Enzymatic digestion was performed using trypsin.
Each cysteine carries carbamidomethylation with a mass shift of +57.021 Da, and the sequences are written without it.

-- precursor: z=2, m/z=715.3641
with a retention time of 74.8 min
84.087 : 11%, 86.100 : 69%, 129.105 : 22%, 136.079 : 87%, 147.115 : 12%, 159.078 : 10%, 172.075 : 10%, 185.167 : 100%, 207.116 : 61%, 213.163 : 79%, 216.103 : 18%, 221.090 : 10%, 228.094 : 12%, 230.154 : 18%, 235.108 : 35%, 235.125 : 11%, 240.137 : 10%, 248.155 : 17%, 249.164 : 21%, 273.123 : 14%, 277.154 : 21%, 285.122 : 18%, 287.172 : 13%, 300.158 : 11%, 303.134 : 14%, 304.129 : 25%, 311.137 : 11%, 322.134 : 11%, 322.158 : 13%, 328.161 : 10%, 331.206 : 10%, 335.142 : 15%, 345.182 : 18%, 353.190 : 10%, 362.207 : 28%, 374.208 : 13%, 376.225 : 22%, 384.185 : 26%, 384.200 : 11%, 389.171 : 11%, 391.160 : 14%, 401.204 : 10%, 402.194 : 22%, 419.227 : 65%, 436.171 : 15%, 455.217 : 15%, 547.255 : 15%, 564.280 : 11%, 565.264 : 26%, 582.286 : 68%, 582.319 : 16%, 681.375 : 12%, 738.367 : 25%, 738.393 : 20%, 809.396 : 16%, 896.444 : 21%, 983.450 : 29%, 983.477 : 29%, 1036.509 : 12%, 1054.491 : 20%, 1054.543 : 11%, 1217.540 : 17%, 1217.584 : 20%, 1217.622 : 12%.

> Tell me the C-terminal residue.
K, lysine.

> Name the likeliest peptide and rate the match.
1. VIYASSAGVYGNTK: 0.99

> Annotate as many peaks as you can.
immonium Y 136.079, y1 147.115, internal AS 159.078, a2 185.167, b2 213.163, y2-H2O 230.154, internal YA 235.108, internal GNT 273.123, internal IY 277.154, y3-NH3 345.182, y3 362.207, b3 376.225, y4-NH3 402.194, y4 419.227, y5-H2O 564.280, y5-NH3 565.264, y5 582.286, y7 738.367, y9 896.444, y10 983.477, y11-H2O 1036.509, y12 1217.584